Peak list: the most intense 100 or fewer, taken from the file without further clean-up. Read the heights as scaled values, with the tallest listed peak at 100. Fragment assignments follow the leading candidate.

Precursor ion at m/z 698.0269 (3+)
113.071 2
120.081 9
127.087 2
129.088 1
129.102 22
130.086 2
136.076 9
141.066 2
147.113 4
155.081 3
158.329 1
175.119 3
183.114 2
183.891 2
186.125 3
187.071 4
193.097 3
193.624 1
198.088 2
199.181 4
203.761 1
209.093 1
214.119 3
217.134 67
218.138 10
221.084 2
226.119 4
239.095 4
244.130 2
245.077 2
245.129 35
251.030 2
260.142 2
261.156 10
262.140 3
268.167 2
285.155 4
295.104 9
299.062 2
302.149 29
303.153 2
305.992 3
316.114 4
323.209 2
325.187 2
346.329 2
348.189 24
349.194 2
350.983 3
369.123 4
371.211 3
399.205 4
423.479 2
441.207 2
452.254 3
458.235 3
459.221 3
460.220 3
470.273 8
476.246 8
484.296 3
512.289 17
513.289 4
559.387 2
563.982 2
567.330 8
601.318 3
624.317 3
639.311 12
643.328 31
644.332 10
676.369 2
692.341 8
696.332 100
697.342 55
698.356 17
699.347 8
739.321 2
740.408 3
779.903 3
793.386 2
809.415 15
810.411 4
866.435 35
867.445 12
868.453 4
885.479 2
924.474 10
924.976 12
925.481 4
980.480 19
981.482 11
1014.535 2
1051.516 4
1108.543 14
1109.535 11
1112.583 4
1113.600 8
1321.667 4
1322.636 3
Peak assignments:
* 129.102 = y1-H2O
* 130.086 = y1-NH3
* 136.076 = imm Y
* 147.113 = y1
* 183.114 = b2-H2O
* 186.125 = internal-NV-CO
* 214.119 = internal-NV
* 244.130 = y2-NH3
* 261.156 = y2
* 285.155 = internal-NGI
* 348.189 = y3
* 349.194 = y3 iso1
* 458.235 = y4-H2O
* 459.221 = y4-NH3
* 476.246 = y4
* 639.311 = y5
* 692.341 = precursor-NH3(3+)
* 696.332 = y6
* 809.415 = y7
* 810.411 = y7 iso1
* 866.435 = y8
* 867.445 = y8 iso1
* 868.453 = y8 iso2
* 980.480 = y9
* 981.482 = y9 iso1
* 1051.516 = y10
* 1108.543 = y11
* 1112.583 = b10
Possible sequences:
1. SLQER(cit)RNVGANGIGYQSNK, probability 0.30
2. SLQERR(cit)NVGANGIGYQSNK, probability 0.25
3. SLQERRN(deam)VGANGIGYQSNK, probability 0.15
4. SLQERRNVGANGIGYQSNK via the M+1 peak, probability 0.10
Protein: Chondroitin sulfate N-acetylgalactosaminyltransferase 2 (CSGALNACT2, Q8N6G5)
Residues: 95-113
Organism: Homo sapiens
Measured neutral mass: 2091.059 Da

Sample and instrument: The sample is from Homo sapiens. Protein cleavage by trypsin. Fragmentation type: HCD.